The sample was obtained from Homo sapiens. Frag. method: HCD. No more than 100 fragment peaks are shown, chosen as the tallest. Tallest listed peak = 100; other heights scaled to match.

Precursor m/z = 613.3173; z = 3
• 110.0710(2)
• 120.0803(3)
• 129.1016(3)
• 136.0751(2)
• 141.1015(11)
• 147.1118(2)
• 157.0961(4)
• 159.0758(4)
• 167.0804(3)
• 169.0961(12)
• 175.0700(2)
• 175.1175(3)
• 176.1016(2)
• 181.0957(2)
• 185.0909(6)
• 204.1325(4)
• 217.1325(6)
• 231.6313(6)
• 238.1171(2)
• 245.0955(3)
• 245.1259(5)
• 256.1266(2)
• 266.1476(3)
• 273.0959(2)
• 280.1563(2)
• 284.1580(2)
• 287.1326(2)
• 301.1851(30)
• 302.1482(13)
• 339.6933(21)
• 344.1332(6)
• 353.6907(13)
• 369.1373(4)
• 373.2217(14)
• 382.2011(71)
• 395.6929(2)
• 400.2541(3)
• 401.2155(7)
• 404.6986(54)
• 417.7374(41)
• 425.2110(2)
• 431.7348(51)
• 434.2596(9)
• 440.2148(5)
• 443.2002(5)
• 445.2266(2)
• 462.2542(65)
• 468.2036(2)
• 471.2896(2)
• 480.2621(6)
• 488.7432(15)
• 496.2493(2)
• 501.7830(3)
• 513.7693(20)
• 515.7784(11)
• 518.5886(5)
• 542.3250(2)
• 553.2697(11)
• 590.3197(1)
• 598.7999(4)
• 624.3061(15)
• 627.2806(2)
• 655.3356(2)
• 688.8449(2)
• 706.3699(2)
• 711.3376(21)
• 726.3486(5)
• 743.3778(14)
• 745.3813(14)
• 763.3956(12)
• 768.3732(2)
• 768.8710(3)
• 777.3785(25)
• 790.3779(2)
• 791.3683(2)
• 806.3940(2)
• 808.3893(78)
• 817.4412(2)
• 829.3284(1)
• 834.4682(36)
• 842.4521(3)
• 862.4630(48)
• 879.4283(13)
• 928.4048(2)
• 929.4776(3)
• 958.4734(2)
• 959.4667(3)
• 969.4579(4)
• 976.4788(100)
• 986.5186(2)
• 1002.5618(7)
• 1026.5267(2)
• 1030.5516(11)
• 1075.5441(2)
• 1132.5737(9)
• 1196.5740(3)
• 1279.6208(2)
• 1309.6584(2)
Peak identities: 175.1175 -> y1, 425.2110 -> y3, 496.2493 -> y4, 553.2697 -> y5, 624.3061 -> y6, 711.3376 -> y7, 808.3893 -> y8, 404.6986 -> y8 2+, 879.4283 -> y9, 440.2148 -> y9 2+, 976.4788 -> y10, 488.7432 -> y10 2+, 1075.5441 -> y11, 1132.5737 -> y12, 688.8449 -> y14 2+, 462.2542 -> b4, 231.6313 -> b4 2+, 280.1563 -> b5 2+, 706.3699 -> b6, 353.6907 -> b6 2+, 763.3956 -> b7, 382.2011 -> b7 2+, 862.4630 -> b8, 431.7348 -> b8 2+, 480.2621 -> b9 2+, 1030.5516 -> b10, 515.7784 -> b10 2+, 245.1259 -> y2-NH3, 790.3779 -> y8-H2O, 791.3683 -> y8-NH3, 395.6929 -> y8-H2O 2+, 958.4734 -> y10-H2O, 445.2266 -> b4-NH3, 745.3813 -> b7-H2O, 434.2596 -> a4, 834.4682 -> a8, 1002.5618 -> a10, 129.1016 -> internal GV-CO, 141.1015 -> internal AP-CO, 157.0961 -> internal GV, 159.0758 -> internal SA, 167.0804 -> internal PS-H2O, 169.0961 -> internal AP, 185.0909 -> internal PS, 238.1171 -> internal APS-H2O, 256.1266 -> internal APS, 266.1476 -> internal PAP, 287.1326 -> internal SAGA, 302.1482 -> internal PFG, 401.2155 -> internal PFGV, 110.0710 -> imm. H, 120.0803 -> imm. F, 136.0751 -> imm. Y
Likeliest peptide: RAPHPFGVPAPSAGAYSR (0.99)
Mods: none; Mass error: -4.5 ppm; Bonds covered: 13 of 17; Protein match: Protein c-Fos (FOS, P01100); Organism: Homo sapiens; Precursor neutral mass: 1836.930 Da; Residues the ladder does not order: R1-H4, Y16-S17